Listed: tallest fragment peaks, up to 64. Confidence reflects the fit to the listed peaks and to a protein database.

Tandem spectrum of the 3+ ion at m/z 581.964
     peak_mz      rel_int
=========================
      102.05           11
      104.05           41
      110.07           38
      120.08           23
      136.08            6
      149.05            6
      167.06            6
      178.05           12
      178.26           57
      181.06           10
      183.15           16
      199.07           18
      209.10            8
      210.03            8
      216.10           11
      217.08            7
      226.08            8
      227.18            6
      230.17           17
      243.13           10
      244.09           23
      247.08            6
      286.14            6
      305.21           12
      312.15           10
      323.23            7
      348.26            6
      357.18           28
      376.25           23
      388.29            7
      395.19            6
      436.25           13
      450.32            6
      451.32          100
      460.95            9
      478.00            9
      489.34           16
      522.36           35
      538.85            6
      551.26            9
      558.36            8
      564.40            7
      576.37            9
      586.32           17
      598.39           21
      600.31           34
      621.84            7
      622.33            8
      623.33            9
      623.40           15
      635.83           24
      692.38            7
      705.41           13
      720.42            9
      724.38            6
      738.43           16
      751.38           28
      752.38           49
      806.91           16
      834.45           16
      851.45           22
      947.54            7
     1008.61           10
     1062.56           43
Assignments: 451.32 [y1], 522.36 [y2], 623.40 [y3], 738.43 [y4], 244.09 [b2], 357.18 [b3], 720.42 [y4-H2O], 806.91 [y11-NH3++], 226.08 [b2-H2O], 216.10 [a2], 102.05 [immonium E], 104.05 [immonium M], 120.08 [immonium F], 305.21 [whole tag]
Likeliest peptide: NELLEEFMDTAK(tmtpro)
Match probability: 0.99
Lower-ranked matches: n/a
Formula: C70[13C]7H123N15[15N]2O26S; Explained intensity: 33%; Species: Mus musculus; Order not fixed by the main ion series: N1-E2, L4-M8

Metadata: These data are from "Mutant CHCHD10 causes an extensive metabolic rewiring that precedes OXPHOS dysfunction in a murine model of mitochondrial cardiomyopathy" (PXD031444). The sample material stems from Mus musculus. Recorded for this sample: material: heart. Digestion was done with trypsin. Instrument: Orbitrap Fusion Lumos (fragmentation by HCD).